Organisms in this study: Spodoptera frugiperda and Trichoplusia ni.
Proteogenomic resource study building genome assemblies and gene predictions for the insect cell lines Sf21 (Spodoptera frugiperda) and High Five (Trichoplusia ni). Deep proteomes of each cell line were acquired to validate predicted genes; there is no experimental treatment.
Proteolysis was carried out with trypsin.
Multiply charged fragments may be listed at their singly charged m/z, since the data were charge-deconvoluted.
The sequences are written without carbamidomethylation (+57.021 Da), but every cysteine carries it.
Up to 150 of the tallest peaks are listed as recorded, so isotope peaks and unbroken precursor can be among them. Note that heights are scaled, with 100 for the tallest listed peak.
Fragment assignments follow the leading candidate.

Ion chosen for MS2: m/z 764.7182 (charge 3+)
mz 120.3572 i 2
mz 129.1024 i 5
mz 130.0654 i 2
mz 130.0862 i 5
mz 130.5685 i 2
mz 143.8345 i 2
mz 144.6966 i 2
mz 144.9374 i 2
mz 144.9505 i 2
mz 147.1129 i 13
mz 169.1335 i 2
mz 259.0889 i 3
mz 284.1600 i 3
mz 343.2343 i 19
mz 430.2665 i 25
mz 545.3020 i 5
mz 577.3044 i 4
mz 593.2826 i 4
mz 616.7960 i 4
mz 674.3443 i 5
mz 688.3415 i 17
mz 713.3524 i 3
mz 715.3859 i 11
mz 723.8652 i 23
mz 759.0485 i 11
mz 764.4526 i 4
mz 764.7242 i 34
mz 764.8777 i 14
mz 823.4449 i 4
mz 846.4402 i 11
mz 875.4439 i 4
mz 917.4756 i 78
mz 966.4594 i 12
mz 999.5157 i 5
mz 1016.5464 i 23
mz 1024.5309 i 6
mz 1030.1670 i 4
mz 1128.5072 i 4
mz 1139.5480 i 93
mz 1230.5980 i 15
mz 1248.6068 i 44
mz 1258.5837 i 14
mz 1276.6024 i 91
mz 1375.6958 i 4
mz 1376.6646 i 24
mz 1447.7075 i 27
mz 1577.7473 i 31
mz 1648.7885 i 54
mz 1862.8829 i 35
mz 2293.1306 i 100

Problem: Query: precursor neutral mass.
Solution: It is 2291.133 Da, since (m/z − 1.00728) × 3 gives that value.

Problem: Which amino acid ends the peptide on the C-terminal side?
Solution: K, lysine.

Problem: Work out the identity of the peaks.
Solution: y1 147.1129 | y3 343.2343 | y4 430.2665 | y8 846.4402 | y9 917.4756 | y10 1016.5464 | y11 2+ 577.3044 | b7 823.4449 | b9 1024.5309 | b10 1139.5480 | b11 1276.6024 | b12 2+ 688.3415 | b13 2+ 723.8652 | b14 1577.7473 | b15 1648.7885 | b17 1862.8829 | y1-H2O 129.1024 | y1-NH3 130.0862 | y10-NH3 999.5157 | b11-H2O 1258.5837 | b18-H2O 2+ 966.4594 | a11 1248.6068 | p-NH3 3+ 759.0485 | p 3+ 764.7242 | internal SPV 284.1600

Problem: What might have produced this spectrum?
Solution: RPLNEVNSNDHVAMAVDSPVK - confident

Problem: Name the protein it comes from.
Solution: polo kinase (LOC113492842, A0A7E5VDF3, Trichoplusia ni), residues 308 to 328.